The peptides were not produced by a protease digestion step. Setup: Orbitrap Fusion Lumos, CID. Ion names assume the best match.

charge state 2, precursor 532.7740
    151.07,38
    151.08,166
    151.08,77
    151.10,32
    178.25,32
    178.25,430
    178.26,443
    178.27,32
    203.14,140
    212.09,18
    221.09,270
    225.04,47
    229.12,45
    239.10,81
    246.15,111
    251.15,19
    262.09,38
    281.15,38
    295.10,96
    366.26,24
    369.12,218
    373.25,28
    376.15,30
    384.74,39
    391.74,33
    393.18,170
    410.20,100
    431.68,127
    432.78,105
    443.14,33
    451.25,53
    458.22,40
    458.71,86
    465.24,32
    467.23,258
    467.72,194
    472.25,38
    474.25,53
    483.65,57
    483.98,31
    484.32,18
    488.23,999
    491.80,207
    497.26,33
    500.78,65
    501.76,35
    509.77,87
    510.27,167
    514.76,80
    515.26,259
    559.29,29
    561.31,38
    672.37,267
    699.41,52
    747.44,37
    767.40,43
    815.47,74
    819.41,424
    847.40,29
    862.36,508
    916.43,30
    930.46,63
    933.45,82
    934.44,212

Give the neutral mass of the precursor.
The calculation (m/z − 1.00728) × 2 returns 1063.533 Da.

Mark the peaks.
229.12 y2-NH3+; 246.15 y2+; 376.15 y3-NH3+; 393.18 y3+; 410.20 b7++; 458.22 b8-H2O++; 458.71 b8-NH3++; 467.23 b8++; 472.25 b4+; 500.78 precursor-CH4SO++; 559.29 b5+; 672.37 b6+; 819.41 b7+; 916.43 b8-NH3+; 933.45 b8+

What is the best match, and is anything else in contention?
RLSDSIM[Oxidation]NL (confidence 99%)

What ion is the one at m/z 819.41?
m/z 819.41 is b7+: the first 7 residues (RLSDSIM), charge 1+.

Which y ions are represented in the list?
y2 and y3.

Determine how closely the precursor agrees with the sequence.
From the calculated m/z, 532.7739, an error of +0.2 ppm follows.